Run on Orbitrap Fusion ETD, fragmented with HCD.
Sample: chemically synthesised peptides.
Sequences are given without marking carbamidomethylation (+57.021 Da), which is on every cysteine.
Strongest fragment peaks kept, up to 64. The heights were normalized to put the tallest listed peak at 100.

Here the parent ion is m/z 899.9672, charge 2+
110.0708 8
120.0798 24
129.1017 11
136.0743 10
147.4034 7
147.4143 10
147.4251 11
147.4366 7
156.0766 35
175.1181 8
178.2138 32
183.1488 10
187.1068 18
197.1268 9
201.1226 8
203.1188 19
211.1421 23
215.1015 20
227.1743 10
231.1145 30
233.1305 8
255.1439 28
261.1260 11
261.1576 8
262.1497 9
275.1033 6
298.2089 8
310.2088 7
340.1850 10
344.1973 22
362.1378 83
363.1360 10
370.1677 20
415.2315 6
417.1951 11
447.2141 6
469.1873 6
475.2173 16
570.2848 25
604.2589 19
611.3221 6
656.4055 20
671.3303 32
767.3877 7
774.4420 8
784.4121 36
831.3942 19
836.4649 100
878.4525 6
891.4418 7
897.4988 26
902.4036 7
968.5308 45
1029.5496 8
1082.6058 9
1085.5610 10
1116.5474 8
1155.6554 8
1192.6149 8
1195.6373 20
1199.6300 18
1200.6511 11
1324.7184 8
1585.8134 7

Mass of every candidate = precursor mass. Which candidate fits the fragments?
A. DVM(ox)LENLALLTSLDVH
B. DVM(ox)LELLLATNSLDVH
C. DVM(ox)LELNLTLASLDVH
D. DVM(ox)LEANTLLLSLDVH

Option A. Matches among the b and y ions: 15 for A, 11 for B, 13 for C and 11 for D.

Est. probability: 99%
Ions assigned:
| m/z | ion |
|---|---|
| 362.1378 | b(3) |
| 968.5308 | y(9) |
| 784.4121 | y(7) |
| 156.0766 | y(1) |
| 671.3303 | y(6) |
| 255.1439 | y(2) |
| 897.4988 | y(8) |
| 570.2848 | y(5) |
| 370.1677 | y(3) |
| 1195.6373 | y(11) |
| 215.1015 | b(2) |
| 831.3942 | b(7) |
| 604.2589 | b(5) |
| 187.1068 | a(2) |
| 475.2173 | b(4) |
| 417.1951 | TSLD internal |
| 261.1260 | M(ox)L internal |
| 227.1743 | LL internal |
| 363.1360 | b(3) 13C |
| 110.0708 | immonium H |
| 233.1305 | M(ox)L-CO internal |
| 1324.7184 | y(12) |
| 298.2089 | LAL internal |
| 201.1226 | SL internal |
| 767.3877 | b(7)-CH4SO |
| 891.4418 | precursor-NH3^2 |